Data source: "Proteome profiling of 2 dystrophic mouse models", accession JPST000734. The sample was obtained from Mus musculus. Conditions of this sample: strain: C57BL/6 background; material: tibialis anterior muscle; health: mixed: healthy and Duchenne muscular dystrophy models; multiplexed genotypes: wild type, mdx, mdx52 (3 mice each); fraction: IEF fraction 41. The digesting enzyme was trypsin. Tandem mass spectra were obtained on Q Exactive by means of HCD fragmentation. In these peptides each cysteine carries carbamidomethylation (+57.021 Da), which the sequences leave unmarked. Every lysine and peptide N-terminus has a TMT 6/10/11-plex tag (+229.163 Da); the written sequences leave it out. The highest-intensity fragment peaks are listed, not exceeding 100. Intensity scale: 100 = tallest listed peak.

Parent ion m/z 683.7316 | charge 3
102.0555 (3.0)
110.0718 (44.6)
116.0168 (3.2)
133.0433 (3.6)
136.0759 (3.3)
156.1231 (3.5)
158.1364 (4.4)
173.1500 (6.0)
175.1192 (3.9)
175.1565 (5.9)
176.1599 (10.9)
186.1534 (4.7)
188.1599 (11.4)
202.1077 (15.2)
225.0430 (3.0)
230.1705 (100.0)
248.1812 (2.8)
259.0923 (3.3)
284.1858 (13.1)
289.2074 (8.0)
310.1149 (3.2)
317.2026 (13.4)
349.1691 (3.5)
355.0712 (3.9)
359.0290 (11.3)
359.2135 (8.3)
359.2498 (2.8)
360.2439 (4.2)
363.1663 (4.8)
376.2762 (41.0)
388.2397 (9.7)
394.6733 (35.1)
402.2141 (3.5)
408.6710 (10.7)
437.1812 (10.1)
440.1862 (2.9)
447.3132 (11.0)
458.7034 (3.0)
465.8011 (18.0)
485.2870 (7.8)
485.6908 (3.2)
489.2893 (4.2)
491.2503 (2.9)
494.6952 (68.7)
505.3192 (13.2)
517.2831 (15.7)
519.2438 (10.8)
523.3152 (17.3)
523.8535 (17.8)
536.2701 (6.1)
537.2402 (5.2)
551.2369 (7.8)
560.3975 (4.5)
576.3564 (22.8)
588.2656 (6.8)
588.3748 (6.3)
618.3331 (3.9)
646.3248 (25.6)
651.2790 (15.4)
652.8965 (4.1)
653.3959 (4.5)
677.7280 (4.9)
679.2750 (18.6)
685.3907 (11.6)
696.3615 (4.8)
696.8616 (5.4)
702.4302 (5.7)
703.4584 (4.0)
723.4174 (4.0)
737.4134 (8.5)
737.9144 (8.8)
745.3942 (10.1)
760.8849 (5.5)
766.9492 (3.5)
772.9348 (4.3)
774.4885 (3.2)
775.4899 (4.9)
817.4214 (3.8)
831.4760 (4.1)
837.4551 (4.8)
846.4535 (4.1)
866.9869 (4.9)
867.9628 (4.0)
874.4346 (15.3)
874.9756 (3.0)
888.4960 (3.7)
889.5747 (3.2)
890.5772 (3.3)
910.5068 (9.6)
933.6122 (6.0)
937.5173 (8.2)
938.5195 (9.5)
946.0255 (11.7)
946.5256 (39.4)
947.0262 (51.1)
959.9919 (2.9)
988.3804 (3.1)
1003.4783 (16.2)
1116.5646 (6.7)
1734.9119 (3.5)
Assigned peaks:
imm. E	102.0555
intact tag	230.1705
a1	289.2074
b1	317.2026
y1-NH3	359.2498
a2	360.2439
y1	376.2762
b2	388.2397
a3	489.2893
y2	505.3192
b3	517.2831
y5^2+	523.8535
y3	576.3564
y6^2+	588.3748
a4	618.3331
b4	646.3248
y7^2+	652.8965
y7^2+ 13C	653.3959
precursor-H2O^3+	677.7280
y8^2+	702.4302
b9^2+	737.4134
b9^2+ 13C	737.9144
b5	745.3942
y9^2+	766.9492
b10^2+	772.9348
y10^2+	831.4760
b11^2+	837.4551
y11^2+	866.9869
b6	874.4346
y4	933.6122
b7	1003.4783
b8	1116.5646
Sequences that fit:
#1 SAEEVEEIKAEK | 99%
Mods: only the fixed ones | Molecular formula: C81[13C]12H156N17[15N]3O30 | Theoretical neutral mass: 2048.1610 Da | Precursor error: +5.8 ppm | Explained intensity: 38% | Protein's organism: Mus musculus | Stretches of unproven order: none